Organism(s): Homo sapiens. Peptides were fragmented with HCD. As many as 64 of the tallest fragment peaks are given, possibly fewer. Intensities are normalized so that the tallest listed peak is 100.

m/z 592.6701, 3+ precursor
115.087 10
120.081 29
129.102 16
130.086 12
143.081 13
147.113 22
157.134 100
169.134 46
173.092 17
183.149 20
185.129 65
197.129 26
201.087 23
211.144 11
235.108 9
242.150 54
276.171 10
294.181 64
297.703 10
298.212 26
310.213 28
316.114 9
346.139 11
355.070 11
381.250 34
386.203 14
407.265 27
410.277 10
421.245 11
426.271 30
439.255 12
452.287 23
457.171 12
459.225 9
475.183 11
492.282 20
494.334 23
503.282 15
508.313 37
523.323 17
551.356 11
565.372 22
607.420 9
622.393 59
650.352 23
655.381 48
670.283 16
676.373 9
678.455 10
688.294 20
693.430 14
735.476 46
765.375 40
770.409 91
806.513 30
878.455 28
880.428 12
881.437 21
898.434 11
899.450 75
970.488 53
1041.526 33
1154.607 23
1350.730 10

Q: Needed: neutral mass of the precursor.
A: With 1.00728 as the proton mass, (m/z − 1.00728) × 3 = 1774.988 Da.

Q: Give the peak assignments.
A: 147.113 y_1, 294.181 y_2, 407.265 y_3, 508.313 y_4, 655.381 y_5, 770.409 y_6, 899.450 y_7, 970.488 y_8, 1041.526 y_9, 1154.607 y_10, 1350.730 y_12, 185.129 b_2, 298.212 b_3, 426.271 b_4, 523.323 b_5, 622.393 b_6, 735.476 b_7, 806.513 b_8, 129.102 y_1-H2O, 130.086 y_1-NH3, 276.171 y_2-H2O, 881.437 y_7-H2O, 157.134 a_2, 115.087 int. AA-CO, 143.081 int. AA, 169.134 int. PV-CO, 173.092 int. AE-CO, 197.129 int. PV, 201.087 int. AE, 242.150 int. LQ, 310.213 int. PVL, 316.114 int. AED, 381.250 int. PVLA, 452.287 int. ILQP, 120.081 F immonium

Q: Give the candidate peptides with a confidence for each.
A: AILQPVLAAEDFTIFK (0.99)